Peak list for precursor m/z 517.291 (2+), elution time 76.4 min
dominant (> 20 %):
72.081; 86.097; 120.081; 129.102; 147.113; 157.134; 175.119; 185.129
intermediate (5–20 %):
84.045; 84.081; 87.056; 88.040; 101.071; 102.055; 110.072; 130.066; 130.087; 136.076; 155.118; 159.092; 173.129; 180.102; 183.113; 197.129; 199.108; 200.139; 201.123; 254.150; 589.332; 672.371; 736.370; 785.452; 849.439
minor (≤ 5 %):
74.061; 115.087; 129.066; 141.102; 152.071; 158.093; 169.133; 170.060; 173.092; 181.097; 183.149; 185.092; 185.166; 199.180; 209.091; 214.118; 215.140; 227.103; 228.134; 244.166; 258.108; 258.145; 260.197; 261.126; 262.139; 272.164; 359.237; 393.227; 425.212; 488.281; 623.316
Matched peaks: 74.061 immonium T, 84.045 immonium E-H2O, 86.097 immonium L/I, 102.055 immonium E, 157.134 a2, 158.093 y1-NH3, 175.119 y1, 185.129 b2, 359.237 y3, 488.281 y4, 589.332 y5, 672.371 y6-CH4SO, 736.370 y6, 785.452 y7-CH4SO, 849.439 y7
Peptide call: AILM(+15.99)TEALR, probability 0.99
Chemical formula: C44H80N12O14S
Matched intensity: 44%
Bond coverage: 6 of 8
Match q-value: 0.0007
Species: Caenorhabditis elegans
Precursor neutral mass: 1032.567 Da
Order taken from the database: A1-I2, A7-L8

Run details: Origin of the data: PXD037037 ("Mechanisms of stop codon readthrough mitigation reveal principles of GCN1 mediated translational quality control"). The study covers Caenorhabditis elegans and Homo sapiens. enzyme=trypsin. Fragmentation was carried out by HCD, with Q Exactive HF as the instrument.